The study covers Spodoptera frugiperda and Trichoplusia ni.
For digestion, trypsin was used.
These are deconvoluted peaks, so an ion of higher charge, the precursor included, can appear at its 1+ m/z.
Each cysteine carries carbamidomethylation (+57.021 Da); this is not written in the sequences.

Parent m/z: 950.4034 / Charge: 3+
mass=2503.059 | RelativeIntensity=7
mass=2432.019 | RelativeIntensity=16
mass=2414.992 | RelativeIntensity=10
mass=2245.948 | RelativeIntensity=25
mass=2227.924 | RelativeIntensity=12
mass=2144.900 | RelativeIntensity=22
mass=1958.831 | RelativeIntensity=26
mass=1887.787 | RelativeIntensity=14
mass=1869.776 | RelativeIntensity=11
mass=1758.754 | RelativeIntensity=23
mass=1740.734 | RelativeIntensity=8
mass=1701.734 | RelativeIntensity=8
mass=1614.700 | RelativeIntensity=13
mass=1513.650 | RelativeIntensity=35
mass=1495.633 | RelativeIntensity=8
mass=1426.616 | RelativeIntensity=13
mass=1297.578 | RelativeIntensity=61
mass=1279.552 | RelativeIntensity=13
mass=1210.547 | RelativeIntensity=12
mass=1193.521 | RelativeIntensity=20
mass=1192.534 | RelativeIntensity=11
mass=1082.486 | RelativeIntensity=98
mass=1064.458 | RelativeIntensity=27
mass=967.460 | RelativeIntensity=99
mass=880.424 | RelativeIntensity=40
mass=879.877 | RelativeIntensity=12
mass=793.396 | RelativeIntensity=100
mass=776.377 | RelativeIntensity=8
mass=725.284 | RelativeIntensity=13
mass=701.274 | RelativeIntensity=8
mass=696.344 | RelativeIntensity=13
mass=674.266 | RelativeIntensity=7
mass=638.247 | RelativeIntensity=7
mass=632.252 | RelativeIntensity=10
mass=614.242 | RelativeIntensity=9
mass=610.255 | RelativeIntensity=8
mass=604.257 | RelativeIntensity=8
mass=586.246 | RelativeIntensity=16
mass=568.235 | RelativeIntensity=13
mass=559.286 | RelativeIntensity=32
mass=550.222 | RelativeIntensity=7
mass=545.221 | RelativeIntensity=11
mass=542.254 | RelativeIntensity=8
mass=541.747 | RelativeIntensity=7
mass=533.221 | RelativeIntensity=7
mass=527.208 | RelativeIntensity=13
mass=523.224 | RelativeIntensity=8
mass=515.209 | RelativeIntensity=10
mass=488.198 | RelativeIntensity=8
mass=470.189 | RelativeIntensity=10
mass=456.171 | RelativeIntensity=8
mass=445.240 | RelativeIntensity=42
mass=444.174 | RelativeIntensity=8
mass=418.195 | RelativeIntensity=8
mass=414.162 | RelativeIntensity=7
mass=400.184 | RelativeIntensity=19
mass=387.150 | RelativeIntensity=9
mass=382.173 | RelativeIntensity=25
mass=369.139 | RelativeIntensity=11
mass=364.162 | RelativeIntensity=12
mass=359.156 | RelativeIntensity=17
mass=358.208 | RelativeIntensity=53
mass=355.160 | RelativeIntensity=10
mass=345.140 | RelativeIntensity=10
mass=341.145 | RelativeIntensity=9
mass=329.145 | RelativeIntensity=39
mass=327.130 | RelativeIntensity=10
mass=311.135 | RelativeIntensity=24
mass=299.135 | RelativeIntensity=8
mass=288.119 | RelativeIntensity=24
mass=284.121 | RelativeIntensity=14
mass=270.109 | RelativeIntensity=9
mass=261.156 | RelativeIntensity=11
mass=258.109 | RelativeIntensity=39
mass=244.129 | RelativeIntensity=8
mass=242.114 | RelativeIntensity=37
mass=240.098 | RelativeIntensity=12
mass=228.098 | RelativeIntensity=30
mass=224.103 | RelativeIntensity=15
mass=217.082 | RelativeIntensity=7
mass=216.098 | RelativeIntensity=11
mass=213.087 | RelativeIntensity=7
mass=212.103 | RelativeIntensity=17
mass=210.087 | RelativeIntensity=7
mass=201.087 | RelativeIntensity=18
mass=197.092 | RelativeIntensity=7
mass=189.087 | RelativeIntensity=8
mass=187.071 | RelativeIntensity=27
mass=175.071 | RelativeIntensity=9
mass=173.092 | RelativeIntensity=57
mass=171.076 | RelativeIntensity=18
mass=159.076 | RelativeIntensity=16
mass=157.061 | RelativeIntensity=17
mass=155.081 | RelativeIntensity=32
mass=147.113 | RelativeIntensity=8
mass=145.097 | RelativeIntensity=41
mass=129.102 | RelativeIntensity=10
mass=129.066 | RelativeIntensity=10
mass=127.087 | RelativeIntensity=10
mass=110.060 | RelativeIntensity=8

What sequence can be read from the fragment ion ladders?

The precursor at m/z 950.4034 with charge 3+ has a neutral mass of 2848.188 Da.

y series, C-terminal end first, starting from the mass of water plus a proton (19.018):
y1 147.113: +128.095 = K
y2 261.156: +114.043 = N
y3 358.208: +97.052 = P
y4 445.240: +87.032 = S
y5 559.286: +114.046 = N
y6 696.344: +137.058 = H
y7 793.396: +97.052 = P
y8 880.424: +87.028 = S
y9 967.460: +87.036 = S
y10 1082.486: +115.026 = maybe D
y11 1210.547: +128.061 = Q
y12 1297.578: +87.031 = S
y13 1426.616: +129.038 = E
y14 1513.650: +87.034 = S
y15 1614.700: +101.050 = T
y16 1701.734: +87.034 = S
y17 1758.754: +57.020 = G
y18 1887.787: +129.033 = E
y19 1958.831: +71.044 = A
y? 2144.900: +186.069 = perhaps W, or A + D, or E + G (order unknown)
y? 2245.948: +101.048 = T
y? 2432.019: +186.071 = perhaps W, or A + D, or E + G (order unknown)
y? 2503.059: +71.040 = A
Intact peptide (MH+) less the final y ion: 346.14 = a stretch of undetermined residues

The b series is read from the N-terminus and starts from a proton (1.007):
b2 173.092: +172.085 = perhaps A + T (order unknown)
b? 418.195: +245.103 = perhaps M + N (order unknown)
b? 604.257: +186.062 = perhaps W, or A + D, or E + G (order unknown)

b 173.092 plus y 2503.059 differs from the neutral mass plus two protons by 174.05 = maybe S + S

The steps fix [gap 172.085][gap 174.05]A[gap 186.062]T[gap 186.069]AEGSTSESQ[gap 115.026]SSPHNSPNK, where a mass stands for residues that they leave open.

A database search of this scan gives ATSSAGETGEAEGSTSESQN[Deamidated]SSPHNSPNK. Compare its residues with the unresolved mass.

AT weighs 172.085, for the gap of 172.085.
SS weighs 174.064, for the gap of 174.05.
GE weighs 186.064, for the gap of 186.062.
GE weighs 186.064, for the gap of 186.069.
N[Deamidated] weighs 115.027, for the gap of 115.026.
Calculated mass 2848.187 Da; observed 2848.188 Da.

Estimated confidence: 99%
Marked peaks:
147.113 y1
261.156 y2
358.208 y3
445.240 y4
559.286 y5
696.344 y6
793.396 y7
880.424 y8
967.460 y9
1082.486 y10
541.747 y10^2
1210.547 y11
1297.578 y12
1426.616 y13
1513.650 y14
1614.700 y15
1701.734 y16
1758.754 y17
879.877 y17^2
1887.787 y18
1958.831 y19
2144.900 y21
2245.948 y22
2432.019 y24
2503.059 y25
173.092 b2
418.195 b5
604.257 b7
129.102 y1-H2O
244.129 y2-NH3
542.254 y5-NH3
1192.534 y11-H2O
1193.521 y11-NH3
1495.633 y14-H2O
1740.734 y17-H2O
1869.776 y18-H2O
2227.924 y22-H2O
2414.992 y24-NH3
155.081 b2-H2O
242.114 b3-H2O
329.145 b4-H2O
400.184 b5-H2O
586.246 b7-H2O
145.097 a2
129.066 AG internal
157.061 SS-H2O internal
159.076 SA internal
171.076 TS-H2O internal
175.071 SS internal
187.071 GE internal
189.087 TS internal
201.087 EA internal
212.103 PN internal
216.098 SQ internal
217.082 SE internal
240.098 AGE-H2O internal
258.109 AGE internal
270.109 GET-H2O internal
288.119 GET internal
299.135 NSP internal
327.130 ESQ-H2O internal
345.140 ESQ internal
359.156 AGET internal
387.150 GEAE internal